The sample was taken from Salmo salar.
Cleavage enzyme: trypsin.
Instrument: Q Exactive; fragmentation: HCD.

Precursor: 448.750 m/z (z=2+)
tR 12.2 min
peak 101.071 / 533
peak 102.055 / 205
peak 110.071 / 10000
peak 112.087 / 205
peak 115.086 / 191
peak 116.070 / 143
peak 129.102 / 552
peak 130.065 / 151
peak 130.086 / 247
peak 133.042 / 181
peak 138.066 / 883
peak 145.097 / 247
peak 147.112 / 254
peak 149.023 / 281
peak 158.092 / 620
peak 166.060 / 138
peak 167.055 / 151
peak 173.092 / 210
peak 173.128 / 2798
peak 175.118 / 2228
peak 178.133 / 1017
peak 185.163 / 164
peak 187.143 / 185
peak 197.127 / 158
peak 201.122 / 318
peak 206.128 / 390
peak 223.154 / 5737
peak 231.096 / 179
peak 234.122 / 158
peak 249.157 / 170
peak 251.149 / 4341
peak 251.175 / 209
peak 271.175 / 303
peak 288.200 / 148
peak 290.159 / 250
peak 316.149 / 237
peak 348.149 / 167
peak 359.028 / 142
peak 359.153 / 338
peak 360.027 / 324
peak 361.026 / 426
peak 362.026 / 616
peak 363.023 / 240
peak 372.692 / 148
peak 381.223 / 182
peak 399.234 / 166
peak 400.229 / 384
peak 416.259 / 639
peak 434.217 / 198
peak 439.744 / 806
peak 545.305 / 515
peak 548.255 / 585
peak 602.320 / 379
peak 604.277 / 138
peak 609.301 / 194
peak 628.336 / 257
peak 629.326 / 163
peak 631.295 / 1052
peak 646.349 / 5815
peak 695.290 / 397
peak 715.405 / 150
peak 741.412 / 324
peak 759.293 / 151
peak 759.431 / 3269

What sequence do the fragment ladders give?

A neutral mass of 895.485 Da follows from the precursor at m/z 448.750 with charge 2+.

y ladder (C-terminus first), start = water + proton (19.018):
y1 175.118: +156.100 = R
y2 288.200: +113.082 = L/I
y3 416.259: +128.059 = Q
y4 545.305: +129.046 = E
y5 646.349: +101.044 = T
y6 759.431: +113.082 = L/I
Step from the last y ion to MH+: 137.06 = H

b series, reading in from the N-terminus, initial value a proton (1.007):
b2 251.149: +250.142 = possibly H + L/I (order not shown)
b? 609.301: +358.152 = an open gap
What remains between the final b ion and the whole peptide (MH+, less water)? 269.18 = possibly L/I + R (order not shown)

Peptide matched to the spectrum: HLTEQLR, computed mass 895.488 Da. Caveat: nothing in these steps tells L from I.

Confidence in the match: 0.99
Fragment matches: Imm-H = 110.071; y5 = 646.349; a2 = 223.154; b2 = 251.149; y6 = 759.431; y1 = 175.118; parent-H2O++ = 439.744; y3 = 416.259; y1-NH3 = 158.092; Imm-Q = 101.071; y4 = 545.305; int. TEQ = 359.153; y2-NH3 = 271.175; y5-H2O = 628.336; Imm-E = 102.055; Imm-R-NH3 = 112.087; b5 = 609.301; int. TE = 231.096; y3-NH3 = 399.234; y5-NH3 = 629.326; y2 = 288.200